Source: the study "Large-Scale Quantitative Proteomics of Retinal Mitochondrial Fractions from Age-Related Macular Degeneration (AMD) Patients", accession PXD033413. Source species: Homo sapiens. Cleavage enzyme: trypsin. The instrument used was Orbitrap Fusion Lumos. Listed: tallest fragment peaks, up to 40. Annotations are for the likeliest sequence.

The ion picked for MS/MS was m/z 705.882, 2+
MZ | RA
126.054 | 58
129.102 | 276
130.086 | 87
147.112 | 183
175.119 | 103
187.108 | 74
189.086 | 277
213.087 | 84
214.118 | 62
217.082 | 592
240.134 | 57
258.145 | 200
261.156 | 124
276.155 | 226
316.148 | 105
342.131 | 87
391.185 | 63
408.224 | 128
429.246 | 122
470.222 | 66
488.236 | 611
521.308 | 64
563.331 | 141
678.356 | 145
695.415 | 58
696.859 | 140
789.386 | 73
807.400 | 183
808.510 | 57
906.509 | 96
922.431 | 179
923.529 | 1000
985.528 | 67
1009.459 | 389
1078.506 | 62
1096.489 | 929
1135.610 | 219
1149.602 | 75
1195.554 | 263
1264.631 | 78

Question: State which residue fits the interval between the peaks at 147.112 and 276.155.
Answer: Measured gap 129.043 versus residue mass 129.043: a match to glutamate (E).

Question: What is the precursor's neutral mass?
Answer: The neutral mass is 1409.749 Da, from (m/z − 1.00728) × 2.

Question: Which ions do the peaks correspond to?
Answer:
  147.112 y1 +K
  276.155 y2 +E
  391.185 y3 +N[Deamidated]
  488.236 y4 +P
  695.415 b6
  808.510 b7 +L
  923.529 b8 +D
  1135.610 b10 +PN[Deamidated]
  1264.631 b11 +E
  129.102 y1-18
  130.086 y1-17
  258.145 y2-18
  470.222 y4-18
  906.509 b8-17
  342.131 internal PN[Deamidated]E

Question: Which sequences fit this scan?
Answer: RPQVTLLDPN[Deamidated]EK
How sure: almost certain, 99%

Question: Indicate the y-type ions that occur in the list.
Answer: y1, y2, y3 and y4.

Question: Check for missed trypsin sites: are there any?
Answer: No.